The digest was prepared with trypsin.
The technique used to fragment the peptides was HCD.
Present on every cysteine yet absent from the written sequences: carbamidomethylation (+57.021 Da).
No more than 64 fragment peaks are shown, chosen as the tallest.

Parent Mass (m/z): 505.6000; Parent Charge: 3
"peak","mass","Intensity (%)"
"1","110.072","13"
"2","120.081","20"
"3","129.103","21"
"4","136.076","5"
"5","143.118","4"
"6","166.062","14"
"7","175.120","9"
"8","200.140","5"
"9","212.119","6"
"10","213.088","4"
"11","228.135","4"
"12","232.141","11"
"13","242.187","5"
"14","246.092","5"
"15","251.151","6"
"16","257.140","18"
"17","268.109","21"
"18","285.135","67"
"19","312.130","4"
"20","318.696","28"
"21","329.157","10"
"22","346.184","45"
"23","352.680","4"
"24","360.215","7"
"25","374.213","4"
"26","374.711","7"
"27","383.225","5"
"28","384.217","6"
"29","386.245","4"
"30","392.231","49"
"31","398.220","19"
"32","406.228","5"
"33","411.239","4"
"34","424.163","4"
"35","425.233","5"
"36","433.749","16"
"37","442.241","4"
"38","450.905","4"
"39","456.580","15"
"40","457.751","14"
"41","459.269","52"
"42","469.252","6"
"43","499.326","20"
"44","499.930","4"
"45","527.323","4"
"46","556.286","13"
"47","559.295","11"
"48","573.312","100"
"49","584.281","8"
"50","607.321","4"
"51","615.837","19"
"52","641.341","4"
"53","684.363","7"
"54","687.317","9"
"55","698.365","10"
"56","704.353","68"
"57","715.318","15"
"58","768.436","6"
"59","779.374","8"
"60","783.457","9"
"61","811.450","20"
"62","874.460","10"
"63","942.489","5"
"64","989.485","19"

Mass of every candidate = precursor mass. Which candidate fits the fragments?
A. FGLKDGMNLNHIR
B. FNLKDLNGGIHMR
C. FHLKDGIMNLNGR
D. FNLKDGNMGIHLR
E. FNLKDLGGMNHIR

Choice C (FHLKDGIMNLNGR). How many b and y ions does each candidate match? 2 for A, 2 for B, 19 for C, 2 for D and 2 for E.

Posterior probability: 99%
Identified fragments: 175.120 = y1 +R; 232.141 = y2 +G; 346.184 = y3 +N; 459.269 = y4 +L; 573.312 = y5 +N; 704.353 = y6 +M; 352.680 = y6(2+); 874.460 = y8 +GI; 989.485 = y9 +D; 559.295 = y10(2+) +K; 615.837 = y11(2+) +L; 684.363 = y12(2+) +H; 456.580 = y12(3+); 285.135 = b2 +FH; 398.220 = b3 +L; 641.341 = b5 +KD; 698.365 = b6 +G; 811.450 = b7 +I; 406.228 = b7(2+); 942.489 = b8 +M; 329.157 = y3-NH3; 442.241 = y4-NH3; 556.286 = y5-NH3; 607.321 = y11-NH3(2+); 257.140 = a2; 783.457 = a7; 499.930 = precursor-NH3(3+); 200.140 = internal-NL-CO; 228.135 = internal-NL; 242.187 = internal-LK; 246.092 = internal-MN; 251.151 = internal-HL; 110.072 = imm(H); 120.081 = imm(F)